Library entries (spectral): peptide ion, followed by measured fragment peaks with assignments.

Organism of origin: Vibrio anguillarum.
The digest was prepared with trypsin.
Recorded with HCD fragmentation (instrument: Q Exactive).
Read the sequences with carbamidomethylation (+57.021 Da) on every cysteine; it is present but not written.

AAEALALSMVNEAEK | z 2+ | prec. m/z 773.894
110.072 : 17%
115.087 : 36% (a2)
120.081 : 16%
129.102 : 22% (y1-H2O)
143.082 : 79% (b2)
147.113 : 19% (y1)
157.134 : 11% (internal AL-CO)
185.129 : 26% (internal AL)
201.087 : 56% (internal AE)
211.144 : 15%
217.137 : 15%
244.093 : 20% (internal NE)
256.166 : 32% (internal ALA)
258.145 : 18% (y2-H2O)
272.124 : 100% (b3)
276.156 : 12% (y2)
296.160 : 12% (internal EAL-H2O)
303.050 : 28%
314.172 : 12% (internal EAL)
315.130 : 19% (internal NEA)
327.203 : 15%
340.187 : 17%
343.161 : 74% (b4)
347.193 : 27% (y3)
367.197 : 19%
369.177 : 12%
385.210 : 14% (internal AEAL)
411.224 : 25%
414.199 : 20% (internal VNEA)
428.250 : 18% (a5)
456.246 : 25% (b5)
476.236 : 14% (y4)
482.261 : 12%
527.283 : 23% (b6)
590.279 : 31% (y5)
689.346 : 22% (y6)
820.388 : 18% (y7)
907.419 : 44% (y8)
1020.503 : 26% (y9)
1091.541 : 29% (y10)
Probability correct: 0.99